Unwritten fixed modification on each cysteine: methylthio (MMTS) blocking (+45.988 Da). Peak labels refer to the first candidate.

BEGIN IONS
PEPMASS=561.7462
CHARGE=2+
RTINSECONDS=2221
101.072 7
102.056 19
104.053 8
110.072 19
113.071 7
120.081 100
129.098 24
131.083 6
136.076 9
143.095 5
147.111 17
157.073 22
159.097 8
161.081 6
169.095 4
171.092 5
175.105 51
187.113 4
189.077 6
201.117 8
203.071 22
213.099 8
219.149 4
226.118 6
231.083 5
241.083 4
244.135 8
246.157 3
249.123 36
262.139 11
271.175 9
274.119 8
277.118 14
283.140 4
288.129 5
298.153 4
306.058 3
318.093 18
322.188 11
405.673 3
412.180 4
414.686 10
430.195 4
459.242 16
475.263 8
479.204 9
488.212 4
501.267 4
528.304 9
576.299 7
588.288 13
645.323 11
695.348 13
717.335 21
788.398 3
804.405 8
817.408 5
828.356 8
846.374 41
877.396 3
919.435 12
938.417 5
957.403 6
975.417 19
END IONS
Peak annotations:
322.188,y2
459.242,y3
588.288,y4
717.335,y5
846.374,y6
975.417,y7
488.212,y7^2
277.118,b2
828.356,y6-H2O
414.686,y6-H2O^2
957.403,y7-H2O
479.204,y7-H2O^2
249.123,a2
102.056,Imm-E
110.072,Imm-H
120.081,Imm-F
ID: FEEEEHFR (prob. 99%)
Chemical formula: C50H67N13O17
Precursor error: +0.1 ppm
Share of listed intensity explained: 45%
Bond coverage: 6 of 7
Source protein: Presequence protease, mitochondrial (PITRM1, A0A8V0XRX1)
Position in protein: 690-697
Neutral mass: 1121.478 Da

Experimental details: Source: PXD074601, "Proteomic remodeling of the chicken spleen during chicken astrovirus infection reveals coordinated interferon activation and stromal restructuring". The sample was sourced from Gallus gallus. The sample: strain: specific-pathogen-free White Leghorn; material: spleen; time: 4 days post-infection. The proteins were cleaved with trypsin. Acquired on Q Exactive.